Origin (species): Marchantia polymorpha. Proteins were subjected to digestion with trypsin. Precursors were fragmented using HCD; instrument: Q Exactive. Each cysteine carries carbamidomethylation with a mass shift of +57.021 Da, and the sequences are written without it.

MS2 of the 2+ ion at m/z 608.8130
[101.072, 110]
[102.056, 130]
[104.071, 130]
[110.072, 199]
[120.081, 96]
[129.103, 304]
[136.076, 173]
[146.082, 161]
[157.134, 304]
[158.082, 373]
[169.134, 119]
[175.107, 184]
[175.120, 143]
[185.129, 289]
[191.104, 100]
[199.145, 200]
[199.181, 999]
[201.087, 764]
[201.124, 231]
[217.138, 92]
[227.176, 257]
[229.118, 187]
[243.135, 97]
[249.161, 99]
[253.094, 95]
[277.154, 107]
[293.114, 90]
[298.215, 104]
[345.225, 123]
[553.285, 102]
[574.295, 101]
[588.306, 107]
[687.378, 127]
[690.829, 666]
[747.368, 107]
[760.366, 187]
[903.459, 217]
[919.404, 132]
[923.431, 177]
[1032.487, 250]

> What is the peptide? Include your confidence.
LAESEVQDGLR 0.99

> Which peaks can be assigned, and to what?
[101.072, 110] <imm. Q>
[102.056, 130] <imm. E>
[104.071, 130] <none>
[110.072, 199] <none>
[120.081, 96] <none>
[129.103, 304] <none>
[136.076, 173] <none>
[146.082, 161] <none>
[157.134, 304] <a2>
[158.082, 373] <none>
[169.134, 119] <none>
[175.107, 184] <none>
[175.120, 143] <y1>
[185.129, 289] <b2>
[191.104, 100] <none>
[199.145, 200] <none>
[199.181, 999] <none>
[201.087, 764] <none>
[201.124, 231] <none>
[217.138, 92] <none>
[227.176, 257] <none>
[229.118, 187] <none>
[243.135, 97] <none>
[249.161, 99] <none>
[253.094, 95] <none>
[277.154, 107] <none>
[293.114, 90] <none>
[298.215, 104] <none>
[345.225, 123] <y3>
[553.285, 102] <none>
[574.295, 101] <none>
[588.306, 107] <y5>
[687.378, 127] <y6>
[690.829, 666] <none>
[747.368, 107] <none>
[760.366, 187] <none>
[903.459, 217] <y8>
[919.404, 132] <none>
[923.431, 177] <none>
[1032.487, 250] <y9>

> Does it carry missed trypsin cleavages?
No.

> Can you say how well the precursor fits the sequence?
Theoretical m/z = 608.8120, thus error = +1.6 ppm.